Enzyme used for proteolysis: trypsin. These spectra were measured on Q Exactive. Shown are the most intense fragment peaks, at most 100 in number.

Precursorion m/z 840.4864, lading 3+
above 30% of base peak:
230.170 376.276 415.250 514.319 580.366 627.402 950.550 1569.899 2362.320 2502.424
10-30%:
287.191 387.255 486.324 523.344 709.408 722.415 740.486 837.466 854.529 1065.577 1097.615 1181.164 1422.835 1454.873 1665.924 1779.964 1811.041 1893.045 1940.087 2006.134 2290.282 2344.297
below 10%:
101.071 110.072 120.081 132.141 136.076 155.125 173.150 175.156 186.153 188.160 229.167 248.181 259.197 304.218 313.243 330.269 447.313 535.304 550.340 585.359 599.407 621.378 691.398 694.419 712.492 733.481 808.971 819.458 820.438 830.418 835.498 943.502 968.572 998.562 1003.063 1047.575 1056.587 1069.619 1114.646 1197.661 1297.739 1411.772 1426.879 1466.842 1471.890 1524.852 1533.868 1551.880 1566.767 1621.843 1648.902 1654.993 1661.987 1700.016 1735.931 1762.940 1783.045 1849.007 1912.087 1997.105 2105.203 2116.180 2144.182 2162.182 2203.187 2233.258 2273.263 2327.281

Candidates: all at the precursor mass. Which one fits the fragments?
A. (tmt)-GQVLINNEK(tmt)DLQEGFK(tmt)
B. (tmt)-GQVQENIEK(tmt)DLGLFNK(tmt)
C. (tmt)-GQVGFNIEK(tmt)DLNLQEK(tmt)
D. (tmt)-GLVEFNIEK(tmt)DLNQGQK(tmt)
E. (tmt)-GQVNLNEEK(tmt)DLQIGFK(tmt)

A fits best.

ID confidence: 99%
What each peak is: 101.07 is imm. Q | 120.08 is imm. F | 230.17 is whole tag | 259.20 is a1 | 287.19 is b1 | 376.28 is y1 | 387.26 is a2 | 415.25 is b2 | 486.32 is a3 | 514.32 is b3 | 523.34 is y2 | 580.37 is y3 | 599.41 is a4 | 627.40 is b4 | 691.40 is y4-H2O | 709.41 is y4 | 712.49 is a5 | 740.49 is b5 | 819.46 is y5-H2O | 820.44 is y5-NH3 | 837.47 is y5 | 854.53 is b6 | 950.55 is y6 | 968.57 is b7 | 1047.58 is y7-H2O | 1065.58 is y7 | 1069.62 is a8 | 1097.62 is b8 | 1422.84 is y8 | 1426.88 is a9 | 1454.87 is b9 | 1533.87 is y9-H2O | 1551.88 is y9 | 1569.90 is b10 | 1648.90 is y10-NH3 | 1665.92 is y10 | 1762.94 is y11-NH3 | 1779.96 is y11 | 1783.05 is a12 | 1811.04 is b12 | 1893.05 is y12 | 1912.09 is a13 | 1940.09 is b13 | 1997.11 is b14 | 2006.13 is y13 | 2105.20 is y14 | 2116.18 is a15 | 2144.18 is b15 | 2233.26 is y15